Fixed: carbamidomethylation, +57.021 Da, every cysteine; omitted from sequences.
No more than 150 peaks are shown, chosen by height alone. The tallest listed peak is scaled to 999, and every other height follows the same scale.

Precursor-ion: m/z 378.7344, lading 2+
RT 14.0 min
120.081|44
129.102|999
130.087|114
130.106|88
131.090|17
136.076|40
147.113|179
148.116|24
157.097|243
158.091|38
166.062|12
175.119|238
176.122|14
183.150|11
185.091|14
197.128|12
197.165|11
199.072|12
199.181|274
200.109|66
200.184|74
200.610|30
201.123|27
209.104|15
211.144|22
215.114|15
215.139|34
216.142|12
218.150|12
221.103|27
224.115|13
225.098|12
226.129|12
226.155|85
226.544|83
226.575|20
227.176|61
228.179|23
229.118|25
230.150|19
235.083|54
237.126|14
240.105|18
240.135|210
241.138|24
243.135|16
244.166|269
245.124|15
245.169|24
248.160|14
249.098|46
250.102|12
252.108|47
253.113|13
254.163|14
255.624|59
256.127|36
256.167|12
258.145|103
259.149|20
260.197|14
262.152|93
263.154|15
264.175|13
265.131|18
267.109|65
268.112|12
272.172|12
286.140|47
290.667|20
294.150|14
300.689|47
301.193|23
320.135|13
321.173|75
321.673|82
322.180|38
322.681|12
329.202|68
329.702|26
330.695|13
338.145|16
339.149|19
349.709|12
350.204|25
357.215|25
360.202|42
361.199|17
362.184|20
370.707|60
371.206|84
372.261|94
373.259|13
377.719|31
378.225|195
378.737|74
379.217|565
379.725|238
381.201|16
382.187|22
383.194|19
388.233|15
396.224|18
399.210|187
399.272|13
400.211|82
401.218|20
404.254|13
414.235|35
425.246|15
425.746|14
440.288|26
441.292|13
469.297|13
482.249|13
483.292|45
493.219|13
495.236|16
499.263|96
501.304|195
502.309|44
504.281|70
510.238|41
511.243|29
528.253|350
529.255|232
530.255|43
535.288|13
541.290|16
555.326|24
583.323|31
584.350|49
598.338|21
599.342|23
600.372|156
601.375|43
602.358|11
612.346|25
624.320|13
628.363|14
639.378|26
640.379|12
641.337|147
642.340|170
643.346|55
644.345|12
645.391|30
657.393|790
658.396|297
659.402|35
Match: VGVEKPK
How sure: 99%
PTMs: none | Monoisotopic mass: 755.4541 Da | Precursor error: +0.1 ppm | Cleavages seen: 6 of 6 | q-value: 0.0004 | Protein: Phosphotransacetylase (Ferpe_0345, H9UAE3) | Location: 164-170 | Termini: one end was not made by the enzyme | Order taken from the database: none
Ions assigned:
| m/z | ion |
|---|---|
| 129.102 | a2 |
| 130.087 | y1-17 |
| 130.106 | a2 isotope |
| 131.090 | y1-17 isotope |
| 147.113 | y1 |
| 148.116 | y1 isotope |
| 157.097 | b2 |
| 201.123 | internal VE-28 |
| 226.155 | y2-18 |
| 229.118 | internal VE |
| 230.150 | internal EK-28 |
| 240.135 | internal EK-18 |
| 241.138 | internal EK-18 isotope |
| 244.166 | y2 |
| 245.169 | y2 isotope |
| 256.167 | b3 |
| 258.145 | internal EK |
| 259.149 | internal EK isotope |
| 286.140 | internal GVE |
| 300.689 | y5(2+) |
| 301.193 | y5(2+) isotope |
| 329.202 | y6(2+) |
| 329.702 | y6(2+) isotope |
| 357.215 | internal VEK |
| 372.261 | y3 |
| 378.737 | precursor(2+) |
| 414.235 | internal GVEK |
| 483.292 | y4-18 |
| 501.304 | y4 |
| 502.309 | y4 isotope |
| 600.372 | y5 |
| 601.375 | y5 isotope |
| 639.378 | y6-18 |
| 640.379 | y6-18 isotope |
| 657.393 | y6 |
| 658.396 | y6 isotope |
| 659.402 | y6 2nd isotope |

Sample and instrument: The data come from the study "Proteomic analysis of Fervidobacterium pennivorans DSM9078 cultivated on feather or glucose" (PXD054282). Species of origin: Fervidobacterium pennivorans DSM 9078. Conditions of this sample: strain: DSM 9078; genome: CP003260. Digested with trypsin. Source instrument: Orbitrap Exploris 480.